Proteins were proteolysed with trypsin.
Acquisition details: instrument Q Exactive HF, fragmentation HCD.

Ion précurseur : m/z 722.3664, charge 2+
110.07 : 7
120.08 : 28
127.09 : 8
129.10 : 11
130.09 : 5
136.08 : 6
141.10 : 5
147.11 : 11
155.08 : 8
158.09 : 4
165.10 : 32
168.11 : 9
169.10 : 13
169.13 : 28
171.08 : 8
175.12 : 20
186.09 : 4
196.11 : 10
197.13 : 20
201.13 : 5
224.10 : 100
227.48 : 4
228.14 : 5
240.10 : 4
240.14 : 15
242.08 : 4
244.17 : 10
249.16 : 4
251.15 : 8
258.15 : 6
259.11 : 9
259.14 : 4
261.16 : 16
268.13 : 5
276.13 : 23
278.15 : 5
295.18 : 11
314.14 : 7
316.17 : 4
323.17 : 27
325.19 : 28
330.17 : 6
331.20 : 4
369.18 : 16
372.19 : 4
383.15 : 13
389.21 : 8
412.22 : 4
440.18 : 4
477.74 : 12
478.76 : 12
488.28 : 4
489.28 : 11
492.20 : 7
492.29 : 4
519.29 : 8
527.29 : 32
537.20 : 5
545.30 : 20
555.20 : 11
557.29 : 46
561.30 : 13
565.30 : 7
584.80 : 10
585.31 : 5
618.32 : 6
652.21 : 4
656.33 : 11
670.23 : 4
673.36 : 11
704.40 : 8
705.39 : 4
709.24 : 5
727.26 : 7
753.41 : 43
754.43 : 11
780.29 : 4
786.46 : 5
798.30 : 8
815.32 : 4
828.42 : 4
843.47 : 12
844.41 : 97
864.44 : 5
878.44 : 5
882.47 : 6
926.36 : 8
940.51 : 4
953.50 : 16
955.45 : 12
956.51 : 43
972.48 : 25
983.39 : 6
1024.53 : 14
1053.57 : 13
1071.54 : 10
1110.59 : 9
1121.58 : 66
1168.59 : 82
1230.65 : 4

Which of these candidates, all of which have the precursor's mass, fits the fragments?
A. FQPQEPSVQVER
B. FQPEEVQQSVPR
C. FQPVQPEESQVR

C
b and y ions with a match: 5 for A, 5 for B and 10 for C.

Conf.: 99%
Annotation: 120.08 (imm(F)) | 158.09 (y1-NH3) | 175.12 (y1) | 259.11 (b2-NH3) | 276.13 (b2) | 325.19 (internal-QPV) | 477.74 (y8-H2O++) | 489.28 (y4) | 584.80 (y10++) | 618.32 (y5) | 844.41 (y7) | 955.45 (b8) | 972.48 (y8) | 1071.54 (y9) | 1168.59 (y10)